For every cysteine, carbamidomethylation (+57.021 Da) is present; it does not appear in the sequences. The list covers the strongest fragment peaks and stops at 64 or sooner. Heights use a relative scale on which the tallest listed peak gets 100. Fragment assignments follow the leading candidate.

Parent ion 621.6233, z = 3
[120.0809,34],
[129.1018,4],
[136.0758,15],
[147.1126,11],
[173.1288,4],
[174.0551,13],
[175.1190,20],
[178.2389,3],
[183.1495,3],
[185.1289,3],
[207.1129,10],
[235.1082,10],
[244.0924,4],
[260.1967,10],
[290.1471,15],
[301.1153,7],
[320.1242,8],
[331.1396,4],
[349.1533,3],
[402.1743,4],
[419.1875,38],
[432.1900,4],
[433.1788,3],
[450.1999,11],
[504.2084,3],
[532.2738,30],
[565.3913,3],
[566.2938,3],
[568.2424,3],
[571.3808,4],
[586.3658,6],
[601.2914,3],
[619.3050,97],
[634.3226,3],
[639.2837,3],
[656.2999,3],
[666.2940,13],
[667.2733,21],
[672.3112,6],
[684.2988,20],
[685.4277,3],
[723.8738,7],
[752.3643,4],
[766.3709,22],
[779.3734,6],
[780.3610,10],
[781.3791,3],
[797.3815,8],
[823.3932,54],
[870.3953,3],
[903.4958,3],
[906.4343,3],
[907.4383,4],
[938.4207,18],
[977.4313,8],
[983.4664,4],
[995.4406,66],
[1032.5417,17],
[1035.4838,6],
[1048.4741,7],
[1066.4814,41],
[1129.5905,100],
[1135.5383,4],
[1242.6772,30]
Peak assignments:
120.0809 → imm F
136.0758 → imm Y
175.1190 → y(1)
185.1289 → AI internal
207.1129 → a(2)
235.1082 → b(2)
244.0924 → AGD internal
290.1471 → y(2)
301.1153 → AGDG internal
320.1242 → DGF internal
331.1396 → b(3)-H2O
349.1533 → b(3)
419.1875 → y(3)
432.1900 → b(4)-H2O
450.1999 → b(4)
532.2738 → y(4)
601.2914 → y(5)-H2O
619.3050 → y(5)
656.2999 → a(6)
666.2940 → b(6)-H2O
667.2733 → b(6)-NH3
684.2988 → b(6)
766.3709 → y(6)
779.3734 → b(7)-H2O
780.3610 → b(7)-NH3
797.3815 → b(7)
823.3932 → y(7)
907.4383 → b(9)-H2O
938.4207 → y(8)
977.4313 → y(9)-H2O
995.4406 → y(9)
1048.4741 → y(10)-H2O
1066.4814 → y(10)
Proposed peptide: YANTYAIAGDGFSIEDR - confident, 99%
Mods: none
Elemental formula: C82H119N21O29
Calculated monoisotopic mass: 1861.8483 Da
Mass error: -0.1 ppm
Matched intensity: 69%
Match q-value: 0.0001
Protein match: Tubulin--tyrosine ligase-like protein 12 (LOC113504841, A0A7E5WS43)
Protein positions: 134-150
Species: Trichoplusia ni
Residues whose order the peaks leave open: Y1-A2, Y5-A6

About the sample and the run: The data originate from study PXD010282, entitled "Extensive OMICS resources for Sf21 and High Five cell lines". The study covers Spodoptera frugiperda and Trichoplusia ni. Sample details: strain: High Five; material: cells; extract: tryptic peptides, high pH reversed-phase prefractionated; method: MaxQuant Andromeda peak list, HCD FTMS. Digestion enzyme: trypsin. Multiply charged fragments may be listed at their singly charged m/z, since the data were charge-deconvoluted.